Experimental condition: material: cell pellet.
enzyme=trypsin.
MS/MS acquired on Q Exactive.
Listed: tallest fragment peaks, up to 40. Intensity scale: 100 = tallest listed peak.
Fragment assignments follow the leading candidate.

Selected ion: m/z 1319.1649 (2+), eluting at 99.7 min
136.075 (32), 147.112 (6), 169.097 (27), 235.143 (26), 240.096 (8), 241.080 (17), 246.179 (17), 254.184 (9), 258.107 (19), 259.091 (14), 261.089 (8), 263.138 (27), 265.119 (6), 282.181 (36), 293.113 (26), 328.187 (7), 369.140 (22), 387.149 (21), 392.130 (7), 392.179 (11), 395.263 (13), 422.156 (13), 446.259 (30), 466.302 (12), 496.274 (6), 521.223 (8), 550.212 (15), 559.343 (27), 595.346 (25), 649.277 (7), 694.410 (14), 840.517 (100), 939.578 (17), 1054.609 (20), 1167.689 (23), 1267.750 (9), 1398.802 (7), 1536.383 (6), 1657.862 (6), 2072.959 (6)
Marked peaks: 147.11: y1, 246.18: y2, 446.26: y4, 559.34: y5, 840.52: y8, 939.58: y9, 1054.61: y10, 1167.69: y11, 1657.86: y15, 263.14: b2, 392.18: b3, 521.22: b4, 649.28: b5, 235.14: a2, 169.10: PA internal, 240.10: EQ-H2O internal, 241.08: EE-H2O internal, 258.11: EQ internal, 259.09: EE internal, 261.09: ME internal, 265.12: YE-CO internal, 282.18: PAI internal, 293.11: YE internal, 328.19: VLD internal, 369.14: EEQ-H2O internal, 387.15: EEQ internal, 392.13: MME internal, 395.26: PAII internal, 422.16: YEE internal, 466.30: PAIIA internal, 550.21: YEEQ internal, 595.35: PAIIAE internal, 136.08: Y immonium
ID: VYEEQISMMEMVLDVPAIIAEVK
Estimated confidence: 99%
Lower-ranked matches: none in contention
Calculated mass: 2636.3151 Da | Mass error: +0.0 ppm | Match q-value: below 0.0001 | Precursor neutral mass: 2636.315 Da | Order not fixed by the main ion series: V1-Y2, I6-M8, M9-V12, P16-I18, A20-E21